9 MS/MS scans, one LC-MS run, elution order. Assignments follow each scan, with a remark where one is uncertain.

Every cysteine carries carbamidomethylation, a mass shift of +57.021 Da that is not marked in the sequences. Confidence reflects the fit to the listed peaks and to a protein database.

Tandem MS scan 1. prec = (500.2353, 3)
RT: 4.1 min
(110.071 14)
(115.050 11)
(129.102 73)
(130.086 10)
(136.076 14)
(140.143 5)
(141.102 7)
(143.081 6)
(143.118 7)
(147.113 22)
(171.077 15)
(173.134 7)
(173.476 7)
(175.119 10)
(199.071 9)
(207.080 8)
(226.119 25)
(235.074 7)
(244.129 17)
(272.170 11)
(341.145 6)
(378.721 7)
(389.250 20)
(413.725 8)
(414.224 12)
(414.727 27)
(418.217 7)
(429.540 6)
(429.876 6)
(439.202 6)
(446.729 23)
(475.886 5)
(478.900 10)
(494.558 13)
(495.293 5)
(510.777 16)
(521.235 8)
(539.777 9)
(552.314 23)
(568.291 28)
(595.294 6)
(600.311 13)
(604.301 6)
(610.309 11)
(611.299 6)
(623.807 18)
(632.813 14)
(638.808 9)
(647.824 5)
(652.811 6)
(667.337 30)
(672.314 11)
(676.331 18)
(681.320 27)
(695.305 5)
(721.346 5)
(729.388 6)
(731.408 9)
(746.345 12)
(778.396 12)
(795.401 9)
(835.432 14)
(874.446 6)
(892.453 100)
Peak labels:
mz,ion
147.113,y1
389.250,y2
552.314,y3
667.337,y4
795.401,y5
892.453,y6
446.729,y6++
510.777,y7++
568.291,y8++
632.813,y9++
676.331,y10++
235.074,b2
129.102,y1-H2O
130.086,y1-NH3
874.446,y6-H2O
623.807,y9-H2O++
171.077,b2-CH4SO
207.080,a2
478.900,parent-CH4SO+++
494.558,parent-NH3+++
226.119,int. PQ
244.129,int. DK
341.145,int. PQD
521.235,int. DYK[+114.0429]
746.345,int. PQDYK[+114.0429]
136.076,Imm-Y
Suggested sequence: M[+15.9949]SEDKPQDYK[+114.0429]K
Est. probability: 0.99
Next best: none
Modified residues: oxidation on M1 and a diglycine remnant of ubiquitin on K10
Share of listed intensity explained: 61%
Bond coverage: 10 of 10
Protein match: Catenin beta-1 (Ctnnb1, Q02248)
Neutral mass: 1497.684 Da

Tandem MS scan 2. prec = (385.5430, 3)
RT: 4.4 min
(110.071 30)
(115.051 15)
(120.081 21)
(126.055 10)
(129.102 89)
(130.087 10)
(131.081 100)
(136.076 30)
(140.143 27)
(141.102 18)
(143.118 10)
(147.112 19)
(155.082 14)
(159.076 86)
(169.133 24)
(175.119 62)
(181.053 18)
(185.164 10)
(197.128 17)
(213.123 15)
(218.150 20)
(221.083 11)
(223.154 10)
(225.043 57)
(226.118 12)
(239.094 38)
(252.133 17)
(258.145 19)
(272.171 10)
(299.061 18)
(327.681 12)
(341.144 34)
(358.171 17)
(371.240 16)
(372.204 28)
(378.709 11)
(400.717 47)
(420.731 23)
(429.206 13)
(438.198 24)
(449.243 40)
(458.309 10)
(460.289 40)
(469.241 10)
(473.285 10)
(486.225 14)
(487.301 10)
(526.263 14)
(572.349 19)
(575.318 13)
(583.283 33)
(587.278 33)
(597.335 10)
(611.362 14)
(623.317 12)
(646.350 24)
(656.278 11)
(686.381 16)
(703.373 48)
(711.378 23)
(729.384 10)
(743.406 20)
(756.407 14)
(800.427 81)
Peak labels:
mz,ion
147.112,y1
646.350,y4
743.406,y5
372.204,y5++
800.427,y6
400.717,y6++
449.243,y7++
258.145,b3
129.102,y1-H2O
130.087,y1-NH3
371.240,y2-H2O
143.118,a2
Suggested sequence: VASPGPQEK[+114.0429]K
Est. probability: 0.99
Next best: none
Modified residues: a diglycine remnant of ubiquitin on K9
Share of listed intensity explained: 25%
Bond coverage: 5 of 9
Protein match: Tetratricopeptide repeat protein 17 (Ttc17, E9PVB5)
Neutral mass: 1153.607 Da

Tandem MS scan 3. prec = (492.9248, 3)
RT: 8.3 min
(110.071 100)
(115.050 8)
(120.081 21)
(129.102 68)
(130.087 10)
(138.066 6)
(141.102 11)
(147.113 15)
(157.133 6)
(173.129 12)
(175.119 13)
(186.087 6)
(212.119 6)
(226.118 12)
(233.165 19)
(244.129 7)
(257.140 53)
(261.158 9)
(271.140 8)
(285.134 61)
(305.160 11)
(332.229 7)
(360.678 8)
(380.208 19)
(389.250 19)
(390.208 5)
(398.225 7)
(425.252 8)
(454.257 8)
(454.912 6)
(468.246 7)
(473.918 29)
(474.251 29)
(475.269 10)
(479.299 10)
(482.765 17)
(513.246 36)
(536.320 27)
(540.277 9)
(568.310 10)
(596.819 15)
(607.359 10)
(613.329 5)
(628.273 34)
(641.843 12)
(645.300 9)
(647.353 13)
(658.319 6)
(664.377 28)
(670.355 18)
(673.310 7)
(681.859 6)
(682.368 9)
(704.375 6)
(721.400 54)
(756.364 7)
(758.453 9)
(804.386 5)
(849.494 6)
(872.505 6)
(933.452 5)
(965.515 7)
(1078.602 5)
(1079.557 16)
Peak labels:
mz,ion
147.113,y1
389.250,y2
536.320,y3
664.377,y4
721.400,y5
849.494,y6
425.252,y6++
482.765,y7++
1079.557,y8
540.277,y8++
596.819,y9++
670.355,y10++
285.134,b2
513.246,b4
628.273,b5
756.364,b6
129.102,y1-H2O
130.087,y1-NH3
647.353,y4-NH3
704.375,y5-NH3
474.251,y7-NH3++
380.208,b3-H2O
257.140,a2
186.087,int. GQ
233.165,int. FL-CO
244.129,int. DK
261.158,int. FL
110.071,Imm-H
120.081,Imm-F
Suggested sequence: HFLDDKGQFK[+114.0429]K
Est. probability: 0.99
Next best: none
Modified residues: a diglycine remnant of ubiquitin on K10
Share of listed intensity explained: 71%
Bond coverage: 10 of 10
Neutral mass: 1475.753 Da

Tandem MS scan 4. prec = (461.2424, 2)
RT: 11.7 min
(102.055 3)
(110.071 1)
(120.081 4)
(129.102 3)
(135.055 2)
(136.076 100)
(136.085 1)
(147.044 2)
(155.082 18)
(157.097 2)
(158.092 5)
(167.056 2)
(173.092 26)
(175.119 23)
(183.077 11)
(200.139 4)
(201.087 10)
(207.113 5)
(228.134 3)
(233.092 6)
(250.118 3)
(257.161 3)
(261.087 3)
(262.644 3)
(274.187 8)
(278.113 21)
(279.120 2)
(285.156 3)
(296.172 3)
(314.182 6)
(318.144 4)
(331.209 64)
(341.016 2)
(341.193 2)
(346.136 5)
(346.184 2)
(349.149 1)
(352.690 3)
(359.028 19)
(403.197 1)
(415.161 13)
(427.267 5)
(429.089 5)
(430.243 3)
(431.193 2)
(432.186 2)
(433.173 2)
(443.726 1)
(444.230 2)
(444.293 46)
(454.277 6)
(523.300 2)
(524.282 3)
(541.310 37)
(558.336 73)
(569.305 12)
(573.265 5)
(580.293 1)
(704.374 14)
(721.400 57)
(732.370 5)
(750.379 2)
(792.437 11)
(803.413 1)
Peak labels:
mz,ion
175.119,y1
274.187,y2
331.209,y3
444.293,y4
558.336,y5
721.400,y6
792.437,y7
201.087,b2
158.092,y1-NH3
257.161,y2-NH3
314.182,y3-NH3
427.267,y4-NH3
541.310,y5-NH3
704.374,y6-NH3
352.690,y6-NH3++
183.077,b2-H2O
346.136,b3-H2O
573.265,b5-H2O
102.055,a1
173.092,a2
129.102,int. GV-CO
157.097,int. GV
200.139,int. NL-CO
228.134,int. NL
250.118,int. YN-CO
278.113,int. YN
285.156,int. NLG
349.149,int. AYN
136.076,Imm-Y
Suggested sequence: EAYNLGVR
Est. probability: 0.99
Next best: none
Modified residues: none
Share of listed intensity explained: 79%
Bond coverage: 7 of 7
Protein match: Betaine--homocysteine S-methyltransferase 1 (Bhmt, O35490)
Neutral mass: 920.470 Da

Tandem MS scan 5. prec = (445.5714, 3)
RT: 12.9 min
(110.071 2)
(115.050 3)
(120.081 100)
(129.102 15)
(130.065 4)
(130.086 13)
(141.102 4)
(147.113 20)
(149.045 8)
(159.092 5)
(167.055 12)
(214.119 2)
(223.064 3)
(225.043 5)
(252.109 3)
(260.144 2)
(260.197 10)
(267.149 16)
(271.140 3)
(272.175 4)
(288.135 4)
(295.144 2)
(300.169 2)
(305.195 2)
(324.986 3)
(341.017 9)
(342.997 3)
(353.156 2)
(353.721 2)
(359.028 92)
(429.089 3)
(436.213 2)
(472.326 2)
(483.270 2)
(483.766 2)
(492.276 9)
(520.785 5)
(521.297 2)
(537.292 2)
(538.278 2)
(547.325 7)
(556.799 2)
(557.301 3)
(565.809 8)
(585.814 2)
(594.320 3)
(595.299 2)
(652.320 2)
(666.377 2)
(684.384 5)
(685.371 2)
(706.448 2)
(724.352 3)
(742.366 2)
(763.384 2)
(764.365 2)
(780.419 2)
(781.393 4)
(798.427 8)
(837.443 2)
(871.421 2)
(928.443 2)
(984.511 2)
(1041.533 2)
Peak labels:
mz,ion
147.113,y1
260.197,y2
547.325,y4
684.384,y5
798.427,y6
520.785,y7++
594.320,y8++
295.144,b2
129.102,y1-H2O
130.086,y1-NH3
666.377,y5-H2O
780.419,y6-H2O
781.393,y6-NH3
871.421,b6-H2O
436.213,b6-H2O++
267.149,a2
252.109,int. NH
272.175,int. WI-CO
288.135,int. TW
300.169,int. WI
353.156,int. NHT
538.278,int. HTWI
595.299,int. K[+114.0429]NHT
110.071,Imm-H
120.081,Imm-F
159.092,Imm-W
Suggested sequence: FFK[+114.0429]NHTWIK
Est. probability: 0.99
Next best: none
Modified residues: a diglycine remnant of ubiquitin on K3
Share of listed intensity explained: 53%
Bond coverage: 7 of 8
Neutral mass: 1333.692 Da

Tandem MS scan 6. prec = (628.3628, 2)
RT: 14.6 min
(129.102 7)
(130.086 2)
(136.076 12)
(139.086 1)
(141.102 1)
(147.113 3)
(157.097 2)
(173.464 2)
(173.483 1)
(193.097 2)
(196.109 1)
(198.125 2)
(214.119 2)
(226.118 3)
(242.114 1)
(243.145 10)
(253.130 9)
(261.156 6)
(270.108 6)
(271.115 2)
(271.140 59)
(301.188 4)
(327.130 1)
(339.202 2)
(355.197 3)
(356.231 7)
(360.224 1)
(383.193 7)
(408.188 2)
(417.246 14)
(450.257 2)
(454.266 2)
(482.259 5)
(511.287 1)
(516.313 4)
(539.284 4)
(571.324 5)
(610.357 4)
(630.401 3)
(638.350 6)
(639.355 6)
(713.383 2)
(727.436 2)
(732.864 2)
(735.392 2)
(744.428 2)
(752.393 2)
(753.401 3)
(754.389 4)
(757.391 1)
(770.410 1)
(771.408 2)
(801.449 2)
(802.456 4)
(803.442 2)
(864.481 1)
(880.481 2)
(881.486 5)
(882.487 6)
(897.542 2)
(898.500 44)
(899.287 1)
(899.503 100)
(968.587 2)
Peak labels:
mz,ion
147.113,y1
301.188,y3
727.436,y6
897.542,y8
968.587,y9
157.097,b2
771.408,b7
130.086,y1-NH3
355.197,y4-NH3
139.086,b2-H2O
753.401,b7-H2O
754.389,b7-NH3
129.102,a2
Suggested sequence: VGMAAVK[+114.0429]LAPGK
Est. probability: 0.90
Next best: none
Modified residues: a diglycine remnant of ubiquitin on K7
Share of listed intensity explained: 9%
Bond coverage: 7 of 11
Protein match: Long-chain fatty acid transport protein 5 (Slc27a5, Q4LDG0)
Neutral mass: 1254.711 Da

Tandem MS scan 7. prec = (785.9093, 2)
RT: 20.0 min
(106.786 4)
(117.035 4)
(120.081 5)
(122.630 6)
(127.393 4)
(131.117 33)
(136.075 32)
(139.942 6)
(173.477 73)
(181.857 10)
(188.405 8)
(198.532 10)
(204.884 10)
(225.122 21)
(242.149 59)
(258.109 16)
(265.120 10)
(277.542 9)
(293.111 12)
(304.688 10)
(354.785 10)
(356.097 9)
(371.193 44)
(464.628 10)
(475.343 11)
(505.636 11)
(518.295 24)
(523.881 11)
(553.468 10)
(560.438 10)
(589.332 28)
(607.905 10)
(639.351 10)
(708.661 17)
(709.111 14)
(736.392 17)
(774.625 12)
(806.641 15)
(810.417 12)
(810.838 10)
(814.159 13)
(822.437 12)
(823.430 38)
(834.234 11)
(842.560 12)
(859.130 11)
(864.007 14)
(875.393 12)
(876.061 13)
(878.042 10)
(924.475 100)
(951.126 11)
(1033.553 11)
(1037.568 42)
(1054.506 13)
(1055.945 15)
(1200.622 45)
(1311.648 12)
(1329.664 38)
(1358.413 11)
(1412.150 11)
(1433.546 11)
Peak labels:
mz,ion
518.295,y3
589.332,y4
736.392,y5
823.430,y6
924.475,y7
1037.568,y8
1200.622,y9
1329.664,y10
242.149,b2
371.193,b3
1311.648,y10-H2O
225.122,b2-NH3
258.109,int. QE
265.120,int. EY-CO
293.111,int. EY
120.081,Imm-F
136.075,Imm-Y
Suggested sequence: LQEYITSFAK[+114.0429]EK
Est. probability: 0.60
Next best: LQEYITSFAKEK[+114.0429], probability 0.35
These differ only in where the modification sits.
Protein match: Flavin-containing monooxygenase 3 (Fmo3, P97501)
Neutral mass: 1569.804 Da

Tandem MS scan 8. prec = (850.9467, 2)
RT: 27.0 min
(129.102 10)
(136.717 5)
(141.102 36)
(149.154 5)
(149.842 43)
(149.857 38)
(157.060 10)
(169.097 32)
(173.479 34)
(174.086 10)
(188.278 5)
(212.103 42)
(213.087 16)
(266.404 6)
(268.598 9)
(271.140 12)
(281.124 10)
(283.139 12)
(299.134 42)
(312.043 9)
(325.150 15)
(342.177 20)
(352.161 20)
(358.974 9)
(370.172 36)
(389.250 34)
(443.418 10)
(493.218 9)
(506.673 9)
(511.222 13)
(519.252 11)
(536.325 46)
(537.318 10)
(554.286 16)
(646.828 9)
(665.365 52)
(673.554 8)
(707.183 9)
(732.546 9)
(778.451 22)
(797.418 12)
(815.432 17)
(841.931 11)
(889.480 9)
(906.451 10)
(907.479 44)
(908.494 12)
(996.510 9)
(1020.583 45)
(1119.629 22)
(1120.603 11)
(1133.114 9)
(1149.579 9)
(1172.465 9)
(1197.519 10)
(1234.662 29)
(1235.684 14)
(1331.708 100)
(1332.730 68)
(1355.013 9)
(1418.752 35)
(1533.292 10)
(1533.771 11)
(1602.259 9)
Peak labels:
mz,ion
389.250,y2
536.325,y3
665.365,y4
778.451,y5
907.479,y6
1020.583,y7
1119.629,y8
1234.662,y9
1331.708,y10
1418.752,y11
815.432,y13++
169.097,b2
283.139,b3
370.172,b4
129.102,y1-H2O
889.480,y6-H2O
352.161,b4-H2O
141.102,a2
342.177,a4
841.931,parent-H2O++
212.103,int. PN
213.087,int. PD
281.124,int. PNS-H2O
299.134,int. PNS
519.252,int. EFK[+114.0429]
Suggested sequence: APNSPDVLEIEFK[+114.0429]K
Est. probability: 0.98
Next best: none
Modified residues: a diglycine remnant of ubiquitin on K13
Share of listed intensity explained: 59%
Bond coverage: 12 of 13
Protein match: Argininosuccinate synthase (Ass1, P16460)
Neutral mass: 1699.879 Da

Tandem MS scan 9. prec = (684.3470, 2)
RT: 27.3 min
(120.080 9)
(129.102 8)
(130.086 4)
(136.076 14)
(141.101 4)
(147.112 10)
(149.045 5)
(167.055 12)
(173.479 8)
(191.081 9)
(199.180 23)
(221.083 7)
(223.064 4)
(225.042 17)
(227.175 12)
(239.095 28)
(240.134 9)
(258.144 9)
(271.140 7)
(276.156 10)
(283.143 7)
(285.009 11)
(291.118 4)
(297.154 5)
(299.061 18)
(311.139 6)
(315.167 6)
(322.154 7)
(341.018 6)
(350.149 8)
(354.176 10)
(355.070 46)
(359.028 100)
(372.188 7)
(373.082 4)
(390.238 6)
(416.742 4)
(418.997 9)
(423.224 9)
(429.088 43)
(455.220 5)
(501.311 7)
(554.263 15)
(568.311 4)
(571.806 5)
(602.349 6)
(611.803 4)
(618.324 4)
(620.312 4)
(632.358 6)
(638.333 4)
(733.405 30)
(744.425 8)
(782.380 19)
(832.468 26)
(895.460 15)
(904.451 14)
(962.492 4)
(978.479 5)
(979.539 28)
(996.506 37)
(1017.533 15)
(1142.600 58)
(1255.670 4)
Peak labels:
mz,ion
147.112,y1
276.156,y2
423.224,y3
554.263,y4
782.380,y6
895.460,y7
996.506,y8
372.188,b2
129.102,y1-H2O
130.086,y1-NH3
258.144,y2-H2O
354.176,b2-H2O
455.220,b3-H2O
568.311,b4-H2O
120.080,Imm-F
Suggested sequence: EK[+114.0429]TLVEMFEK
Est. probability: 0.99
Next best: none
Modified residues: a diglycine remnant of ubiquitin on K2
Share of listed intensity explained: 20%
Bond coverage: 7 of 9
Protein match: Steroid 17-alpha-hydroxylase/17,20 lyase (Cyp17a1, P27786)
Neutral mass: 1366.679 Da

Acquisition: Sample source (organism): Mus musculus. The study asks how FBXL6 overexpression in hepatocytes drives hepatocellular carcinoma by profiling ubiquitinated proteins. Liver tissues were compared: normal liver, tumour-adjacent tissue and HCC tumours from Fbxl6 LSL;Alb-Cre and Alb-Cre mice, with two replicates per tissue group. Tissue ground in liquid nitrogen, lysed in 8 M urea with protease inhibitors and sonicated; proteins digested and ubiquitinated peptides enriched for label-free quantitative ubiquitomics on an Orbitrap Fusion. Conditions of this sample: material: liver tissue; health: normal tissue. Digestion of the proteins employed trypsin. Instrument and fragmentation method: Orbitrap Fusion, HCD.